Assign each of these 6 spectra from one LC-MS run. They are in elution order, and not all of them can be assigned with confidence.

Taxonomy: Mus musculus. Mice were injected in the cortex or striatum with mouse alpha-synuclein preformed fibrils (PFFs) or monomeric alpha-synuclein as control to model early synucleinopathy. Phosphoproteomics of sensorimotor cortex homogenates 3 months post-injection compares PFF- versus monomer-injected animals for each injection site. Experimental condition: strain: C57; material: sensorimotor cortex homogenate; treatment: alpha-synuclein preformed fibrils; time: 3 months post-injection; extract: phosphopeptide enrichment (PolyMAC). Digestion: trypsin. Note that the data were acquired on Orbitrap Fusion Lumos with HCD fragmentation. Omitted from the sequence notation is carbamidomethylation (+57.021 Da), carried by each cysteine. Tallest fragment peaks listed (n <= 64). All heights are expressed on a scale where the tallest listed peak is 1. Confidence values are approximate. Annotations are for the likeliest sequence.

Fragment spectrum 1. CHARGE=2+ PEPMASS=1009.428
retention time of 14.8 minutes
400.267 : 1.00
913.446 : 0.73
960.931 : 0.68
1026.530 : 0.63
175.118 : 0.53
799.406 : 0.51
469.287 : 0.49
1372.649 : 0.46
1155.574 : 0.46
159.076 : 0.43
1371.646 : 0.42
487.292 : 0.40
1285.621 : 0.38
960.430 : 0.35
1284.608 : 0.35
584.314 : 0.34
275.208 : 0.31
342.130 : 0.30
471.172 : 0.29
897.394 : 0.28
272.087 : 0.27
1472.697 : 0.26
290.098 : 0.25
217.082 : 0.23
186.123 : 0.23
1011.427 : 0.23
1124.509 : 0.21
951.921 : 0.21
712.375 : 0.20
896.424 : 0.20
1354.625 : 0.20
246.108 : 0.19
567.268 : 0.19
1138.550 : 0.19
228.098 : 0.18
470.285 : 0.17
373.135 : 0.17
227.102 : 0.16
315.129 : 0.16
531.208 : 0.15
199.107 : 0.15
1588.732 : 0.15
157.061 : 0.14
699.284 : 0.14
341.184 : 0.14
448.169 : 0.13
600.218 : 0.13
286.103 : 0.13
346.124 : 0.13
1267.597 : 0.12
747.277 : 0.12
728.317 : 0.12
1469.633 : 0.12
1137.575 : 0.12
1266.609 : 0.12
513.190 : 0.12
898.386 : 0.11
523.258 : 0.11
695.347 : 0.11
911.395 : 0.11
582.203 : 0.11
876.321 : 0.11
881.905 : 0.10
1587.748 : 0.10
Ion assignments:
y1 +R: 175.118
y3 +PK: 400.267
y4 +S(ph): 567.268
y7 +SQD: 897.394
y8 +N: 1011.427
y9 +L: 1124.509
y12 +SEE: 1469.633
b2 +SA: 159.076
b3 +S: 246.108
b5 +SD: 448.169
y4-H3PO4: 469.287
y5-H3PO4: 584.314
y6-H3PO4: 712.375
y7-H3PO4: 799.406
y8-H3PO4: 913.446
y9-H3PO4: 1026.530
y10-H3PO4: 1155.574
y11-H3PO4: 1284.608
y12-H3PO4: 1371.646
y13-H3PO4: 1472.697
y14-H3PO4: 1587.748
b3-H2O: 228.098
b4-H2O: 315.129
b6-H2O: 531.208
b8-H2O: 747.277
b9-H2O: 876.321
precursor-H3PO4^2: 960.430
internal DT: 217.082
internal SSD-H2O: 272.087
internal SSD: 290.098
internal SEE: 346.124
precursor-H3PO4^2 isotope: 960.931
y11-H3PO4 isotope: 1285.621
y12-H3PO4 isotope: 1372.649
Leading candidate: SASSDTSEELNSQDS(ph)PKR
Reliability: highly likely

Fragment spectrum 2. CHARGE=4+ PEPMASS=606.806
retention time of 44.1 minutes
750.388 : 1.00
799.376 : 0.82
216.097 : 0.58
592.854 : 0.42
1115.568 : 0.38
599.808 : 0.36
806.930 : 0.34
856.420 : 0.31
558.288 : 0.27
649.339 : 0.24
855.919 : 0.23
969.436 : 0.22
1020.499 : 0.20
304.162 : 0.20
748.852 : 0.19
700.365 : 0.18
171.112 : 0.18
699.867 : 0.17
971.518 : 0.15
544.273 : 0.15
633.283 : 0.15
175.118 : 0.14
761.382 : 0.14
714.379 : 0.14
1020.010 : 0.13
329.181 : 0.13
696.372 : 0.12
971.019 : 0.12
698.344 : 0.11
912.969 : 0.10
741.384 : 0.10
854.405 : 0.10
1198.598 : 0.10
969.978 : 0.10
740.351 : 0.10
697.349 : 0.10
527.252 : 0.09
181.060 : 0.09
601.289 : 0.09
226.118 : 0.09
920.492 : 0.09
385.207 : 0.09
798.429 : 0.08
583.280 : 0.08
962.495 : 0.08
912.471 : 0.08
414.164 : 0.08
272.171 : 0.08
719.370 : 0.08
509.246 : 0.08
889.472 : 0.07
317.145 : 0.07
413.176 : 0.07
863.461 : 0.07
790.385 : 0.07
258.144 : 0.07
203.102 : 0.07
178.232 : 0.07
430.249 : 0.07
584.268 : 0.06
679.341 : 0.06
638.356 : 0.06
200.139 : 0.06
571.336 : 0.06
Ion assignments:
y1 +R: 175.118
y2 +E: 304.162
y5 +AEE: 633.283
y5^2: 317.145
y6 +K: 761.382
y7 +K: 889.472
y9 +PE: 1115.568
y9^2: 558.288
y12^2 +TVT(ph): 748.852
y13^2 +T: 799.376
y14^2 +I: 855.919
y17^2 +TNL: 1020.010
b2 +GI: 171.112
b3 +S: 258.144
b6 +QTN: 601.289
b7 +L: 714.379
y10-H3PO4: 1198.598
y10-H3PO4^2: 599.808
y11-H3PO4^2: 649.339
y12-H3PO4^2: 699.867
y13-H3PO4^2: 750.388
y14-H3PO4^2: 806.930
y16-H3PO4^2: 920.492
y17-H3PO4^2: 971.019
b6-H2O: 583.280
b6-NH3: 584.268
b7-H2O: 696.372
b7-NH3: 697.349
internal KA: 200.139
internal TT: 203.102
internal SQ: 216.097
internal ISQ: 329.181
y12-H3PO4^2 isotope: 700.365
y14^2 isotope: 856.420
y17-H3PO4^2 isotope: 971.518
Leading candidate: GISQTNLITTVT(ph)PEKKAEEER
Reliability: almost certain

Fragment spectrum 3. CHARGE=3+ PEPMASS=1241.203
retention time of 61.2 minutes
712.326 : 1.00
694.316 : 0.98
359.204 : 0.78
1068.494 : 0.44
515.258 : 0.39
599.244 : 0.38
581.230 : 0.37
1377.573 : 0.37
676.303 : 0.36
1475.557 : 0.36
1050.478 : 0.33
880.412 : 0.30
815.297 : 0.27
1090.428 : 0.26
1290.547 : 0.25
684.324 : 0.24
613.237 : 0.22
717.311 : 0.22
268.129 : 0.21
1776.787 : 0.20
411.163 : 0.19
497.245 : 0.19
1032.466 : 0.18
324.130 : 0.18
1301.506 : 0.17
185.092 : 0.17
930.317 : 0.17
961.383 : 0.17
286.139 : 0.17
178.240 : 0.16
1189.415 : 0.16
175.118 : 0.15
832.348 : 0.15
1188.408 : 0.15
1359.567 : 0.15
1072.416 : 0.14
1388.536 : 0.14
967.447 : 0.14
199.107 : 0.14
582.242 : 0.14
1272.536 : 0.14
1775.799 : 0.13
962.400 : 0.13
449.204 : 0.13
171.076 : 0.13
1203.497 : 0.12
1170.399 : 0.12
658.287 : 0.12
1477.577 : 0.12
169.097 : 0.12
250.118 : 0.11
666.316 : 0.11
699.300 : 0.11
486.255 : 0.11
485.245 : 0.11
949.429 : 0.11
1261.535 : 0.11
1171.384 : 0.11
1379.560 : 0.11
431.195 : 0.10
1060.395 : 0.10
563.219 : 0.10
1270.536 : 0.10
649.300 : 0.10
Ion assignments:
y1 +R: 175.118
y3 +PS: 359.204
y5 +SS(ph): 613.237
y7 +SD: 815.297
y8 +D: 930.317
y10 +EE: 1188.408
y11 +L: 1301.506
y12 +S: 1388.536
y13 +S: 1475.557
b3 +GEH: 324.130
b4 +S: 411.163
b6 +ST: 599.244
b7 +L: 712.326
b9 +PA: 880.412
b10 +S: 967.447
b11 +T: 1068.494
y5-H3PO4: 515.258
y7-H3PO4: 717.311
y8-H3PO4: 832.348
y9-H3PO4: 961.383
y10-H3PO4: 1090.428
y10-H2O: 1170.399
y10-NH3: 1171.384
y11-H3PO4: 1203.497
y12-H3PO4: 1290.547
y13-H3PO4: 1377.573
y17-H3PO4: 1775.799
y24-NH3^2: 1270.536
b6-H2O: 581.230
b7-H2O: 694.316
b10-H2O: 949.429
b11-H2O: 1050.478
internal PA: 169.097
internal PS: 185.092
internal TP: 199.107
internal STP-H2O: 268.129
internal STP: 286.139
internal TPSY: 449.204
internal PTSLS: 486.255
y10 isotope: 1189.415
y17-H3PO4 isotope: 1776.787
Leading candidate: GEHSSTLPASTPSYTSGTSPTSLSSLEEDSDSS(ph)PSR
Reliability: highly likely
Runners-up: GEHSSTLPASTPSYTSGTSPTSLSSLEEDSDS(ph)SPSR (less likely)

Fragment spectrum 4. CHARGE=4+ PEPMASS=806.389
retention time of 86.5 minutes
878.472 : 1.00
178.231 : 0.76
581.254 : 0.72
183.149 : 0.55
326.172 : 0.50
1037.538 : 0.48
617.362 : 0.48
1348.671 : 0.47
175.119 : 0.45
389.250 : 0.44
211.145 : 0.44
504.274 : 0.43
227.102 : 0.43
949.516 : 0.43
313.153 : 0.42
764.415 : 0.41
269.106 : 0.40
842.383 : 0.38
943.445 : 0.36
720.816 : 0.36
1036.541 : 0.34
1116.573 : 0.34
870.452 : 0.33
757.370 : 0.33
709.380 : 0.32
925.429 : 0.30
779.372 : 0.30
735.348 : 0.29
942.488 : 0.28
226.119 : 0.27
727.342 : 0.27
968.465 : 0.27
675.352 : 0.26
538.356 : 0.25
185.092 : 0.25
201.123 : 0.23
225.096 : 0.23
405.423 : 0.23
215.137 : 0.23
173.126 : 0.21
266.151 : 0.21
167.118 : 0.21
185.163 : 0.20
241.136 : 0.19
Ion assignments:
y1 +R: 175.119
y3 +IT: 389.250
y4 +D: 504.274
y5 +L: 617.362
y7 +NF: 878.472
y8 +A: 949.516
y9 +S: 1036.541
y12 +PSQ: 1348.671
y17^2: 942.488
b2 +MH: 269.106
b8: 842.383
b9-H2O: 925.429
internal PSQ: 313.153
internal PEV: 326.172
Leading candidate: MHSSVTQATQTS(ph)PEVPLPSQSANFLDITR
Reliability: more likely than not
Runners-up: MHSSVTQATQT(ph)SPEVPLPSQSANFLDITR (less likely)

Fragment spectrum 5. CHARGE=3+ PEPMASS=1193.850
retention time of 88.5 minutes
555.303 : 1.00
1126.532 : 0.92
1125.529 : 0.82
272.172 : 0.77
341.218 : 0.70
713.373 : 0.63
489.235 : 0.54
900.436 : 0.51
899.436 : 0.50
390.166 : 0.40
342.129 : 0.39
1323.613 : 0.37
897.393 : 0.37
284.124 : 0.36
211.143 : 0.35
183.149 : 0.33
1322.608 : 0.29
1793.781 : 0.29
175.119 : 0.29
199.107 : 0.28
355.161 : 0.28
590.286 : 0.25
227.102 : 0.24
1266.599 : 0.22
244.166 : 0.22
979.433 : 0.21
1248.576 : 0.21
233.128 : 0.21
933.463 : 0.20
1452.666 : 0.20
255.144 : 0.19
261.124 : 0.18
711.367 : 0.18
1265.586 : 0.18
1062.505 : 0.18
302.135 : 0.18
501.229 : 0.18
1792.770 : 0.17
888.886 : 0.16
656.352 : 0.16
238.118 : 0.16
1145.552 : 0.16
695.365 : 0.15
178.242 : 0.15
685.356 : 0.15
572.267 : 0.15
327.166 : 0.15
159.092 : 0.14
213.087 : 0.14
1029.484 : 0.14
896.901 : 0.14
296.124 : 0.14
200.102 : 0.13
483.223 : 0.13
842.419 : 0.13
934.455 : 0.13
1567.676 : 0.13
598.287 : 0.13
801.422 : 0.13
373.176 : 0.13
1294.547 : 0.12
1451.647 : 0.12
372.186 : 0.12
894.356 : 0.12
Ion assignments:
y1 +R: 175.119
y2 +P: 272.172
y4 +PW: 555.303
y5 +T: 656.352
y6 +G: 713.373
y7 +E: 842.419
y8 +G: 899.436
y10 +PE: 1125.529
b3 +ETA: 302.135
b5 +AQ: 501.229
b6 +P: 598.287
b7 +L: 711.367
y2-NH3: 255.144
y6-H2O: 695.365
y12-H3PO4: 1265.586
y13-H3PO4: 1322.608
y14-H3PO4: 1451.647
y17-H3PO4: 1792.770
b2-H2O: 213.087
b3-H2O: 284.124
b4-H2O: 355.161
b5-H2O: 483.223
internal PL-CO: 183.149
internal TP: 199.107
internal AQ: 200.102
internal PL: 211.143
internal EP: 227.102
internal PY-CO: 233.128
internal PY: 261.124
internal PED: 342.129
internal TAAQ: 372.186
internal PYE: 390.166
internal PLYD: 489.235
internal PLYDT: 590.286
imm(W): 159.092
y8 isotope: 900.436
y10 isotope: 1126.532
y12-H3PO4 isotope: 1266.599
y13-H3PO4 isotope: 1323.613
y17-H3PO4 isotope: 1793.781
Leading candidate: ETAAQPLPLYDTPYEPEDEGAS(ph)PEGEGTPWPR
Reliability: almost certain

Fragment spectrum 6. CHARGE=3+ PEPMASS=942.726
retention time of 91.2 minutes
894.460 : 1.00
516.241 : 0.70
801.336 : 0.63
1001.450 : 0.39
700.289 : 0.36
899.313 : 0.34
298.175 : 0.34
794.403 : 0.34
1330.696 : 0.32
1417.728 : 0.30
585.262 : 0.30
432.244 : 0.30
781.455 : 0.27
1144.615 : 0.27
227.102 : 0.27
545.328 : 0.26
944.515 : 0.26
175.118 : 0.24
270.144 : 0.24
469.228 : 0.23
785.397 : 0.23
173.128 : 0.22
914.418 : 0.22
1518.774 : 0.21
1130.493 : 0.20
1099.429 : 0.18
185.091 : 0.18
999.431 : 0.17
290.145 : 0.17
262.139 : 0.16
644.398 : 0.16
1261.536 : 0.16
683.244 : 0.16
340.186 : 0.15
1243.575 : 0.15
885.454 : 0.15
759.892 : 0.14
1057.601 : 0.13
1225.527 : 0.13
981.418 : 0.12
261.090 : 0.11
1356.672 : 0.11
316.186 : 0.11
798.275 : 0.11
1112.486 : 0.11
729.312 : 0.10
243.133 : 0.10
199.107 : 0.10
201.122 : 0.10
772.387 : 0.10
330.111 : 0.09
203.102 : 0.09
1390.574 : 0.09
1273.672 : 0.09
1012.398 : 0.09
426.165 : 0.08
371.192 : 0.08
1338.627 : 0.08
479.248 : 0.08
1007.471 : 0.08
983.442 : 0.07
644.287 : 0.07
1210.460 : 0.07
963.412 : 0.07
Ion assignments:
y1 +R: 175.118
y2 +D: 290.145
y4 +PE: 516.241
y5 +S(ph): 683.244
y6 +D: 798.275
y7 +T: 899.313
y8 +L: 1012.398
y9 +S: 1099.429
b2 +TT: 203.102
b3 +L: 316.186
b4 +Y: 479.248
b8: 999.431
b10 +PE: 1225.527
b11 +L: 1338.627
y5-H3PO4: 585.262
y6-H3PO4: 700.289
y8-H3PO4: 914.418
y9-H3PO4: 1001.450
y10-H3PO4: 1130.493
y10-H2O: 1210.460
y11-H3PO4: 1261.536
y12-H3PO4: 1390.574
b2-H2O: 185.091
b3-H2O: 298.175
b8-H2O: 981.418
internal SL-CO: 173.128
internal EP-CO: 199.107
internal SL: 201.122
internal EP: 227.102
internal EL: 243.133
internal EM: 261.090
internal PEL: 340.186
internal YFD: 426.165
internal EPEL: 469.228
internal PELEME: 729.312
Leading candidate: TTLYFDEEPELEMESLTDS(ph)PEDR
Reliability: almost certain